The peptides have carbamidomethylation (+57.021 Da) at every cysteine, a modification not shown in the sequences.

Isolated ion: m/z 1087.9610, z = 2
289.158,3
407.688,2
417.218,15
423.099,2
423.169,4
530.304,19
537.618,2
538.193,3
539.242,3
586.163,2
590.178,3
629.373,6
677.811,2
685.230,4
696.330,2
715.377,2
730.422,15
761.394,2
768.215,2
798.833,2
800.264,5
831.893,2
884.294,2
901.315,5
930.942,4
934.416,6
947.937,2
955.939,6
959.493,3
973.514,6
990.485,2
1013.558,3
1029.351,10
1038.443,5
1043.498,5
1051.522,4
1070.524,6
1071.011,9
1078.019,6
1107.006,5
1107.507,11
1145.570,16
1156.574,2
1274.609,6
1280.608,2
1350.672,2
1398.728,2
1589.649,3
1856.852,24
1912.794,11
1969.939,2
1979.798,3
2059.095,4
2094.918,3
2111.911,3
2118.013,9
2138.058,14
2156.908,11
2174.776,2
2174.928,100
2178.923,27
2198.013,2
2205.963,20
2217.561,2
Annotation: 289.16 y2 +NR | 417.22 y3 +Q | 530.30 y4 +I | 629.37 y5 +V | 730.42 y6 +T | 973.51 y8 +GW | 1145.57 y10 +N[Deamidated]G | 1274.61 y11 +E | 1912.79 y16 | 1038.44 y17²⁺ +Y | 423.17 b3 +VYC | 538.19 b4 +D | 685.23 b5 +M[Oxidation] | 800.26 b6 +N[Deamidated] | 901.32 b7 +T | 884.29 b7-NH3 | 423.10 int(CDM[Oxidation]) | 586.16 int(YCDM[Oxidation])
First choice: VYCDM[Oxidation]N[Deamidated]TEN[Deamidated]GGWTVIQNR (secure, 98%)
Modifications: oxidation on M5, deamidation on N6 and deamidation on N9
Calculated monoisotopic mass: 2173.9045 Da
Share of listed intensity explained: 27%
Protein: Fibrinogen beta chain (FGB, P02675)
Precursor neutral mass: 2173.907 Da
Order not fixed by the main ion series: N9-G10, G11-W12, N17-R18

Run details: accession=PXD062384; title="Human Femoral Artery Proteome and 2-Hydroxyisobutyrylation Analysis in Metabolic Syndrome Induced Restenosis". Species of origin: Homo sapiens. The sample was digested using trypsin. The instrument was timsTOF Pro. Fragment m/z values are singly charged equivalents where a charge could be assigned, and as recorded otherwise.